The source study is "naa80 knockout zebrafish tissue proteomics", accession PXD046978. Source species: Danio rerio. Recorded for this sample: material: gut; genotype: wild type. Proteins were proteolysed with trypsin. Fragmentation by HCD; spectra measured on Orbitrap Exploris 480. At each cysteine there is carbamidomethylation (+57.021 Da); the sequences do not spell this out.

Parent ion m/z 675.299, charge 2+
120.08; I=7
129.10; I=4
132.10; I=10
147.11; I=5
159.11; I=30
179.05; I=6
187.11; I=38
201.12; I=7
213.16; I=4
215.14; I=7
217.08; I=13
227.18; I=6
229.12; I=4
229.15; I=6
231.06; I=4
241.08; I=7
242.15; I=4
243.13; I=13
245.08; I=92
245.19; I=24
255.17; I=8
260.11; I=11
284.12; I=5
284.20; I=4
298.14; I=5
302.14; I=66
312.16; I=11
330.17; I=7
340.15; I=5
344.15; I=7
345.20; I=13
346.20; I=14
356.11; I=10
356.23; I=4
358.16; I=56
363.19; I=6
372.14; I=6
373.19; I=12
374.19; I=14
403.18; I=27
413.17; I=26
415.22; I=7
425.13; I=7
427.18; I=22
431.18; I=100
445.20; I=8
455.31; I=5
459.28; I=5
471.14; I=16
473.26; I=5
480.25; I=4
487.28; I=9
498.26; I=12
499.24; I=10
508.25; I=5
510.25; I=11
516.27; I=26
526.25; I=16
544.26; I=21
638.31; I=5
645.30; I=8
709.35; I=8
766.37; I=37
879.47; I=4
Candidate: (-17.03)-QEDDLGAQFTDK
Estimated probability: 90%
Elemental formula: C57H84N14O24
Calculated monoisotopic mass: 1348.5783 Da
Protein: General vesicular transport factor p115 (uso1, Q7ZW40)
Taxon: Danio rerio
Precursor neutral mass: 1348.583 Da
Residues the ladder does not order: Q1-E2, T10-D11
Labelled peaks: 120.08 imm. F | 129.10 y1-H2O | 147.11 y1 | 241.08 b2 | 356.11 b3 | 363.19 y3 | 471.14 b4 | 510.25 y4 | 638.31 y5 | 709.35 y6 | 766.37 y7 | 879.47 y8